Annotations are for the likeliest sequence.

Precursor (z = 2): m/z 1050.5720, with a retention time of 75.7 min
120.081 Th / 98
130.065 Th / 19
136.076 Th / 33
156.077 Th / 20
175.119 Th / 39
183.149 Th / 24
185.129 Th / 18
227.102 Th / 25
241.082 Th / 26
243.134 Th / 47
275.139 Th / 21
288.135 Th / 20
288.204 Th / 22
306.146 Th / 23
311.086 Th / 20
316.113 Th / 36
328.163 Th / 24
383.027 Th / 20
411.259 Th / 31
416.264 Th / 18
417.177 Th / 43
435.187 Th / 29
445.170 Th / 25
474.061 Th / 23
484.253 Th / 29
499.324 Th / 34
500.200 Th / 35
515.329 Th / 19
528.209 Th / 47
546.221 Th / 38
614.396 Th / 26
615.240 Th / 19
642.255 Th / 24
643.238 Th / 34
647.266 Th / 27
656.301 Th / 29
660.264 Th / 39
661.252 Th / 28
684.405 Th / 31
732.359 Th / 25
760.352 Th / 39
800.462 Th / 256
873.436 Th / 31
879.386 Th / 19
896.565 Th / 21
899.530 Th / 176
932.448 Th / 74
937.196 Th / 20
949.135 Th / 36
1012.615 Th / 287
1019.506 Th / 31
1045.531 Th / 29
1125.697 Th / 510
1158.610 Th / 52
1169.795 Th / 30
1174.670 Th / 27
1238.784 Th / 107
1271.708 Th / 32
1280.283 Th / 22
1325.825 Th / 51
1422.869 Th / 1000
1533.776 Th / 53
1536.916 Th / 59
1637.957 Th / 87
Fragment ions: 1422.869 = y13; 1125.697 = y10; 1012.615 = y9; 800.462 = y7; 899.530 = y8; 1238.784 = y11; 120.081 = Imm-F; 1637.957 = y15; 1536.916 = y14; 1325.825 = y12; 175.119 = y1; 660.264 = b6-H2O; 546.221 = b5-H2O; 316.113 = b3; 411.259 = internal PSII; 435.187 = internal EGFT; 661.252 = b6-NH3; 241.082 = b2-H2O; 614.396 = y5; 445.170 = b4-H2O; 306.146 = internal GFT; 288.204 = y2; 288.135 = internal GFT-H2O; 515.329 = y4; 416.264 = y3
Sequence: EEGFTNPSIIIVGEVVQLR 0.99
Modified residues: none | Monoisotopic mass: 2099.1263 Da | Explained intensity: 72% | Bonds covered: 15 of 18 | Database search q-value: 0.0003 | Measured neutral mass: 2099.129 Da

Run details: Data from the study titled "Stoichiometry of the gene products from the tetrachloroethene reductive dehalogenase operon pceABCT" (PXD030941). Proteins were digested with trypsin. Note that the instrument was Orbitrap Exploris 480.